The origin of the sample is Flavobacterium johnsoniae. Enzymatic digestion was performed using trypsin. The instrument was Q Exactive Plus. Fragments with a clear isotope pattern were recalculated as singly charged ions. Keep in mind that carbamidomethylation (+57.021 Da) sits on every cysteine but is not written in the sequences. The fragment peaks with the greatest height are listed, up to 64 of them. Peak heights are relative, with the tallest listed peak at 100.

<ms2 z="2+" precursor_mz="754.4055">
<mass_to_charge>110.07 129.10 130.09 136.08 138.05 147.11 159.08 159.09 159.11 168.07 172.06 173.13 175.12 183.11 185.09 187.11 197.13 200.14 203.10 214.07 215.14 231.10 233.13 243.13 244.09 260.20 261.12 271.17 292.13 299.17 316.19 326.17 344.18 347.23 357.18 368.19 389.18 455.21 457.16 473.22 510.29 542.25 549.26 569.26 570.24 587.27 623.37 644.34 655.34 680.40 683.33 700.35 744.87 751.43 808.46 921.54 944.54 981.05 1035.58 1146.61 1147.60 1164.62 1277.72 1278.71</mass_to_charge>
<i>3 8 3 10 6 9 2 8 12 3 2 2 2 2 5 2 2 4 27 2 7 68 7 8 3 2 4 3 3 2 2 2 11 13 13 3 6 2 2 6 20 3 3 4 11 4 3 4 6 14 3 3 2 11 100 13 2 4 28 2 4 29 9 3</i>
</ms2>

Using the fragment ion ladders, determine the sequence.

The precursor has m/z 754.4055 and charge 2+, which gives a neutral mass of 1506.796 Da.

y ladder from the C-terminus, baseline water + proton = 19.018:
y1 147.11: +128.09 = K
y2 260.20: +113.09 = L/I
y3 347.23: +87.03 = S
y4 510.29: +163.06 = Y
y5 623.37: +113.08 = L/I
y6 680.40: +57.03 = G
y7 751.43: +71.03 = A
y8 808.46: +57.03 = G
y9 921.54: +113.08 = L/I
y10 1035.58: +114.04 = N
y11 1164.62: +129.04 = E
y12 1277.72: +113.10 = L/I
From the last y ion to the intact peptide (MH+): 230.08 = a mass that would fit E + T

We read the b series from the N-terminus, starting from a proton (1.007):
b2 231.10: +230.09 = a mass that would fit E + T, or M + V
b3 344.18: +113.08 = L/I
b4 473.22: +129.04 = E
b5 587.27: +114.05 = N
b6 700.35: +113.08 = L/I

So far the sequence reads (230.09 Da)LENLGAGLYSLK, with masses in place of the unread parts. Mass does not tell L from I, so L stands for either.

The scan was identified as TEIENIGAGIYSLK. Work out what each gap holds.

The gap of 230.09 is TE, calculated 230.090.
The whole peptide comes to 1506.793 Da, against 1506.796 measured.

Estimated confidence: 0.99
Explained peaks: {"y1-H2O+": 129.10, "y1-NH3+": 130.09, "imm(Y)": 136.08, "y1+": 147.11, "a2+": 203.10, "internal EI-CO": 215.14, "b2+": 231.10, "internal EI": 243.13, "internal EN": 244.09, "y2+": 260.20, "a3+": 316.19, "b3-H2O+": 326.17, "b3+": 344.18, "y3+": 347.23, "internal IEN": 357.18, "b4-H2O+": 455.21, "b4+": 473.22, "y4+": 510.29, "b5-H2O+": 569.26, "b5-NH3+": 570.24, "b5+": 587.27, "y5+": 623.37, "y6+": 680.40, "b6+": 700.35, "y7+": 751.43, "y8+": 808.46, "y9+": 921.54, "y10+": 1035.58, "y11-H2O+": 1146.61, "y11-NH3+": 1147.60, "y11+": 1164.62, "y12+": 1277.72}